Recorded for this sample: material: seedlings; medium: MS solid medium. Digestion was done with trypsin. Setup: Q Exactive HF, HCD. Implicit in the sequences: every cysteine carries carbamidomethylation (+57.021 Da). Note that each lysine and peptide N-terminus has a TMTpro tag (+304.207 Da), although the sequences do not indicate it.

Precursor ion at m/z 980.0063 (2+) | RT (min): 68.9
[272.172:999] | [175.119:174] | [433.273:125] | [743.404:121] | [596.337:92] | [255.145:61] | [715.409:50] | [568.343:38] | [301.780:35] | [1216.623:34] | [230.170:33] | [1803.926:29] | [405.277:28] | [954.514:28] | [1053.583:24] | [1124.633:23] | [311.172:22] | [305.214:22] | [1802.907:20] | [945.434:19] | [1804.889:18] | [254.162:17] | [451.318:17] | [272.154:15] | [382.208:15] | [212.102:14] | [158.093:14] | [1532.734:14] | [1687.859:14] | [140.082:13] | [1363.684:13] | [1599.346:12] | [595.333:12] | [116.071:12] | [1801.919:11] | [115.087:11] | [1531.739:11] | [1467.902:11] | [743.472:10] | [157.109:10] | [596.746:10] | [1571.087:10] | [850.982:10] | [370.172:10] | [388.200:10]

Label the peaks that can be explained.
y1 175.119; y2 272.172; y12 1363.684; b1 433.273; b2 596.337; b3 743.404; b5 954.514; b6 1053.583; y1-H2O 157.109; y1-NH3 158.093; y2-H2O 254.162; y2-NH3 255.145; y3-NH3 370.172; a1 405.277; a2 568.343; a3 715.409; internal PN 212.102; internal PNV 311.172; internal PNVA 382.208; intact tag 305.214

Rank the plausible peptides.
QYFPNVAVGYEDPR, probability 0.90

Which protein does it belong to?
Spermidine synthase 2 (SPDSYN2, O48661), residues 166 to 179 (not unique: other genes encoding it, 1).

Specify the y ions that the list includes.
y1, y2 and y12.